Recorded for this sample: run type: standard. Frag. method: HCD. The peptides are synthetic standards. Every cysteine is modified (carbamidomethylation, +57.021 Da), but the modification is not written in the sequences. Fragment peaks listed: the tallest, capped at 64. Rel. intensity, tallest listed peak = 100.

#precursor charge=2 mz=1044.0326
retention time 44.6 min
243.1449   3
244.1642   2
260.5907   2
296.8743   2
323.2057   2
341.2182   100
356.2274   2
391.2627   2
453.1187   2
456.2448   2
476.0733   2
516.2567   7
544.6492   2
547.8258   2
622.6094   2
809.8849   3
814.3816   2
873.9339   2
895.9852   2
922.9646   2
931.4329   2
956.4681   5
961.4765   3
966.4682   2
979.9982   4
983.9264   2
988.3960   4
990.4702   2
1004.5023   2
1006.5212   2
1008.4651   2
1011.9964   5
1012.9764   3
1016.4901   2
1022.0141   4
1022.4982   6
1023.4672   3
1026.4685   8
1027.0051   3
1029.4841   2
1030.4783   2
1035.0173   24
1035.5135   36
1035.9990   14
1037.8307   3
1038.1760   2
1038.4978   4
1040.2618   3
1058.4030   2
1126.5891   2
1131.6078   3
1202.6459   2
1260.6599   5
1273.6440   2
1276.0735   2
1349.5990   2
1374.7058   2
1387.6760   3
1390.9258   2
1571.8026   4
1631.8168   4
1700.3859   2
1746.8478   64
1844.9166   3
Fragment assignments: 244.1642 [y2 +PK], 341.2182 [y3 +P], 456.2448 [y4 +D], 814.3816 [y7 +TQE], 956.4681 [y9 +AA], 1126.5891 [y11 +AV], 1571.8026 [y15], 516.2567 [b4], 961.4765 [b8], 1131.6078 [b10 +AV], 1202.6459 [b11 +A], 1273.6440 [b12 +A], 1374.7058 [b13 +T], 1631.8168 [b15 +QE], 1746.8478 [b16 +D], 873.9339 [b16²⁺], 323.2057 [y3-H2O], 1038.4978 [y10-NH3], 1035.0173 [precursor-H2O²⁺], 1035.5135 [precursor-NH3²⁺]
Peptide: PRFDFANLAVAATQEDPPK (0.99)
Modified residues: none; Molecular formula: C94H143N25O29; Monoisotopic mass: 2086.0484 Da; Mass error: +1.1 ppm; Backbone bonds with an ion: 9 of 18; Residues the ladder does not order: P1-D4, F5-L8, A9-V10, Q14-E15, P18-K19